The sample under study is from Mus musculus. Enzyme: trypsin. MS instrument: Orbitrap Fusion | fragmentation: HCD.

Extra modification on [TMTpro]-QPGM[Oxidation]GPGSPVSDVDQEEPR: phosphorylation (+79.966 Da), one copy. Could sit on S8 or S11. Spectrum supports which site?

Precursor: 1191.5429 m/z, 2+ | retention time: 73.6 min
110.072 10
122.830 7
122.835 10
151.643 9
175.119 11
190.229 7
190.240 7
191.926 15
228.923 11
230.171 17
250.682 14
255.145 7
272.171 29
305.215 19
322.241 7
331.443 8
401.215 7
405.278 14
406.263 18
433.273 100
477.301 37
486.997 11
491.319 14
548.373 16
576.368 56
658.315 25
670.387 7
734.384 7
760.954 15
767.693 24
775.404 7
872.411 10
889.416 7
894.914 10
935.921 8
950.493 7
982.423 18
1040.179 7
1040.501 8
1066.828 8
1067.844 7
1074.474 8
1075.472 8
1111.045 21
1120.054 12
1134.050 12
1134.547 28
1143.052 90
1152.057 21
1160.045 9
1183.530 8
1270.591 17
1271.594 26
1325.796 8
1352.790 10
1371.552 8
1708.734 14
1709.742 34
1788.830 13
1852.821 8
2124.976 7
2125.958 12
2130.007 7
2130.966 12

The site is S8: [TMTpro]-QPGM[Oxidation]GPGS[Phospho]PVSDVDQEEPR. On the basis of y9 at 1074.474 and y11 at 1270.591, the site that fits is S8, not S11.

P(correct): 99%
Peak labels: 175.119 y1 | 272.171 y2 | 401.215 y3 | 658.315 y5 | 872.411 y7 | 1074.474 y9 | 1270.591 y11 | 433.273 b1 | 734.384 b4 | 1852.821 b15 | 255.145 y2-NH3 | 670.387 b4-CH4SO | 405.278 a1 | 305.215 tag ion | 1075.472 y9 M+1 | 1271.594 y11 M+1